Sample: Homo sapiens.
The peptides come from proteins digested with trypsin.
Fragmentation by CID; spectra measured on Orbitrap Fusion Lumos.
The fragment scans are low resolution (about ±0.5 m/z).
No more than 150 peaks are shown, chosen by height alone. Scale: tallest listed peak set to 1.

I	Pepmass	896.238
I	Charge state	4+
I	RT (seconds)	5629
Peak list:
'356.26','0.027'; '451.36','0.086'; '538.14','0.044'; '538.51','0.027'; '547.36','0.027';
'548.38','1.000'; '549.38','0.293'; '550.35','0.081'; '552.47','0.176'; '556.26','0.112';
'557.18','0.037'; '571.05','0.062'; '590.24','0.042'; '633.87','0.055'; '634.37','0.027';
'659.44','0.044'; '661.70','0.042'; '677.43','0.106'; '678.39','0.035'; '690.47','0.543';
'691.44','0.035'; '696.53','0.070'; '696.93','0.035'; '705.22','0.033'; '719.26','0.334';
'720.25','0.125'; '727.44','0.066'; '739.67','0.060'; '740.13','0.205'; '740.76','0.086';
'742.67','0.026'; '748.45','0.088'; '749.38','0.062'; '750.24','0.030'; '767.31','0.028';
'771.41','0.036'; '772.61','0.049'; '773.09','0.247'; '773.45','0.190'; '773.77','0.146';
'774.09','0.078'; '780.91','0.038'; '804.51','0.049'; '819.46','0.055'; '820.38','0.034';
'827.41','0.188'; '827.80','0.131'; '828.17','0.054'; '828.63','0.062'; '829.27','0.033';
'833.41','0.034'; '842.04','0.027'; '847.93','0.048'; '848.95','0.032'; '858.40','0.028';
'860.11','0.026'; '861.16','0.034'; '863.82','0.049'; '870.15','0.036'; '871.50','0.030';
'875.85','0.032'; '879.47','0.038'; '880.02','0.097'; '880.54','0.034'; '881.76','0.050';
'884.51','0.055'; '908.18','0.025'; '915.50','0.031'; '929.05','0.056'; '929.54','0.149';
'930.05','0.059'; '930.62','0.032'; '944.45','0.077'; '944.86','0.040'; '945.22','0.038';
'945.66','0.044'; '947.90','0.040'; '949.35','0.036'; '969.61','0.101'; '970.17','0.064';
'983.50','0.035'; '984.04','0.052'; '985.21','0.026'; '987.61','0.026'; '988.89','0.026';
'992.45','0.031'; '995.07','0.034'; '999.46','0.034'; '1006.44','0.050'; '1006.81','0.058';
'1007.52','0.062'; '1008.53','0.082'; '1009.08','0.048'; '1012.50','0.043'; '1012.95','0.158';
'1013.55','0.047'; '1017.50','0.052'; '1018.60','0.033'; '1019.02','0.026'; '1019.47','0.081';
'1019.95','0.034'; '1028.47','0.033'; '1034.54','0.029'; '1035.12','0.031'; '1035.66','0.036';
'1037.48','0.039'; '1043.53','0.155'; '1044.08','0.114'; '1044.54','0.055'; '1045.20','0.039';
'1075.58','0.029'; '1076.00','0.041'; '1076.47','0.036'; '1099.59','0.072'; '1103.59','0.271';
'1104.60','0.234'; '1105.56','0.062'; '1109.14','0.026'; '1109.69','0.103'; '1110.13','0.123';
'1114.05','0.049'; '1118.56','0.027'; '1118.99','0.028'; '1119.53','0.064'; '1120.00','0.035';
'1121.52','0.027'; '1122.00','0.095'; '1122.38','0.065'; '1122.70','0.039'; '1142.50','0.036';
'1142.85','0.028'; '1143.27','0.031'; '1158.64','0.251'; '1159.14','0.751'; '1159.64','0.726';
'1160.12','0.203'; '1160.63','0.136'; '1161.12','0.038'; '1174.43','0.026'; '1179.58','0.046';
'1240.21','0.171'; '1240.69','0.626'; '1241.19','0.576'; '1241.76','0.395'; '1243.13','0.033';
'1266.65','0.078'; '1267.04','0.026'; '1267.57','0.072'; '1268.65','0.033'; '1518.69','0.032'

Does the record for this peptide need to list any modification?
Yes, this peptide has a TMTpro tag on the N-terminus, a TMTpro tag on K3 and a TMTpro tag on K24.

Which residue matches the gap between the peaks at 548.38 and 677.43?
Peak-to-peak difference 129.05; matches glutamate (E), residue mass 129.04.

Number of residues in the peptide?
Peptide length = 24 residues.

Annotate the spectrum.
548.38,y_2
1159.14,b_16^2
549.38,y_2 13C
1103.59,y_7
1104.60,y_7 13C
552.47,y_7^2
1240.21,b_17^2
929.54,b_11^2
1044.08,b_14^2
677.43,y_3
969.61,y_15^2
748.45,y_4
451.36,y_1
1008.53,b_13^2
1266.65,y_8
1006.44,y_6
678.39,y_3 13C

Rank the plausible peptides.
(+304.21)-LGK(+304.21)DPNTYFIVGTAMVYPEEAEPK(+304.21) (firm, 99%)

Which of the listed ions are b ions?
b11, b13, b14, b16 and b17.

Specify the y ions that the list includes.
y1, y2, y3, y4, y6, y7, y8 and y15.

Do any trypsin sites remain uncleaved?
Missed sites: 1, after K3.